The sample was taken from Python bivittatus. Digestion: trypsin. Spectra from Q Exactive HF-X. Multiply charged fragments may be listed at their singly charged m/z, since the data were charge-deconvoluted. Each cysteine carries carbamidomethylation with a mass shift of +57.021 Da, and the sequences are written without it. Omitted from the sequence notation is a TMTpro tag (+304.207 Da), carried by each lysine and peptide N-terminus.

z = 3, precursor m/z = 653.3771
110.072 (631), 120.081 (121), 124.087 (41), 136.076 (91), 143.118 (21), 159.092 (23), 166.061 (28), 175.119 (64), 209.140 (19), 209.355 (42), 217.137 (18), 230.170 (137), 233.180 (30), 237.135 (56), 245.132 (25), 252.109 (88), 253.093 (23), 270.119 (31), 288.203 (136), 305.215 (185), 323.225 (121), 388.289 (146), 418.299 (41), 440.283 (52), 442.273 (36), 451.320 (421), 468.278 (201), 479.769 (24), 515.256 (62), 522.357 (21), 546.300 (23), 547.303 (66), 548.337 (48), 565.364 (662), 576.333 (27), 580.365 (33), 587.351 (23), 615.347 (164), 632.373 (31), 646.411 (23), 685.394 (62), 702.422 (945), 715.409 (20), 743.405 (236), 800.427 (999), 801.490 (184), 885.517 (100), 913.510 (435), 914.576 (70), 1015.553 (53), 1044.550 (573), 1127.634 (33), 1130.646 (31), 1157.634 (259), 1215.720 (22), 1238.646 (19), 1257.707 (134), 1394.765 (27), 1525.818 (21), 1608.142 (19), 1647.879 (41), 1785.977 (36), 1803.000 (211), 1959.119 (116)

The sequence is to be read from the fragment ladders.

The precursor m/z of 653.3771 at charge 3+ translates to a neutral mass of 1957.109 Da.

y series (read from the C-terminus; start 19.018, water plus a proton):
y1 451.320: +432.302 = K(+304.21)
y2 565.364: +114.044 = N
y3 702.422: +137.058 = H
y4 801.490: +99.068 = V
y5 914.576: +113.086 = L/I
y ion 1215.720: +301.144 = a gap that this step does not resolve
Last y -> MH+ (whole peptide): 742.40 = a gap that this step does not resolve

The b series goes from the N-terminus, and its starting value is a proton (1.007):
b1 468.278: +467.271 = Y with the terminal +304.21
b2 615.347: +147.069 = F
b3 743.405: +128.058 = Q
b4 800.427: +57.022 = G
b5 913.510: +113.083 = L/I
b6 1044.550: +131.040 = M
b7 1157.634: +113.084 = L/I

So the match is YFQGLMLVHNK, and its mass works out to 1957.110 Da. The ladders do not distinguish L from I.

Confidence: almost certain
Ion assignments:
ion	m/z
immonium H	110.072
immonium F	120.081
immonium Y	136.076
internal VH-CO	209.140
internal LM-CO	217.137
internal VH	237.135
internal LM	245.132
internal HN	252.109
cleaved tag	305.215
a1+	440.283
y1+	451.320
b1+	468.278
y2-NH3+	548.337
y2+	565.364
a2+	587.351
b2+	615.347
y3-NH3+	685.394
y3+	702.422
a3+	715.409
b3+	743.405
b4+	800.427
y4+	801.490
a5+	885.517
b5+	913.510
y5+	914.576
b6+	1044.550
b7+	1157.634
y8+	1215.720